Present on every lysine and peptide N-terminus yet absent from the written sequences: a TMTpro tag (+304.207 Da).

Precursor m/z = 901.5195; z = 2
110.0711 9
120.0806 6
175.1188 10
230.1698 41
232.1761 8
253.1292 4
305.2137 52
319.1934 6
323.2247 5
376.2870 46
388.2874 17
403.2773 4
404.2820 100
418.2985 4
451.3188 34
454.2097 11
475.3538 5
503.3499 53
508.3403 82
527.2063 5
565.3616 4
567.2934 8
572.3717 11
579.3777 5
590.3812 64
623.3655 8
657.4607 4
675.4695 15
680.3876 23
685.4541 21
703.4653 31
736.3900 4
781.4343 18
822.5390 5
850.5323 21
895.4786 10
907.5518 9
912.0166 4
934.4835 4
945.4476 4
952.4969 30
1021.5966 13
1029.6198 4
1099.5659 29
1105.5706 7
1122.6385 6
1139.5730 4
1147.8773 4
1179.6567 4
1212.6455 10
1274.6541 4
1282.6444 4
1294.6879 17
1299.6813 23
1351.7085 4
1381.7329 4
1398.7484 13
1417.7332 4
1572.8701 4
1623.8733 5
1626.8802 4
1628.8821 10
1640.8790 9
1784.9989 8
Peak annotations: 120.0806 immonium F, 305.2137 intact tag, 376.2870 a1, 404.2820 b1, 451.3188 y1, 475.3538 a2, 503.3499 b2, 508.3403 y2, 572.3717 b3-H2O, 590.3812 b3, 623.3655 y3, 675.4695 a4, 680.3876 y4, 685.4541 b4-H2O, 703.4653 b4, 781.4343 y5, 822.5390 a5, 850.5323 b5, 895.4786 y6, 907.5518 b6, 934.4835 y7-H2O, 952.4969 y7, 1021.5966 b7, 1099.5659 y8, 1122.6385 b8, 1179.6567 b9, 1212.6455 y9, 1282.6444 y10-NH3, 1294.6879 b10, 1299.6813 y10, 1351.7085 b11, 1381.7329 y11-NH3, 1398.7484 y11
Best match: VVSIFGNTGDGK (prob. 99%)
PTMs: only the fixed ones | Molecular formula: C68[13C]14H134N16[15N]4O24 | Monoisotopic mass: 1801.0231 Da | Matched intensity: 77% | Bonds covered: 11 of 11 | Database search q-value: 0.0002 | Precursor neutral mass: 1801.024 Da

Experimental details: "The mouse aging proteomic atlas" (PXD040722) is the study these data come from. This one is from Mus musculus. Sample details: strain: C57BL/6J; genotype: wild type; mixed in run: ages 6, 15, 24 and 30 months. Proteolysis was carried out with trypsin. Run on Orbitrap Fusion Lumos.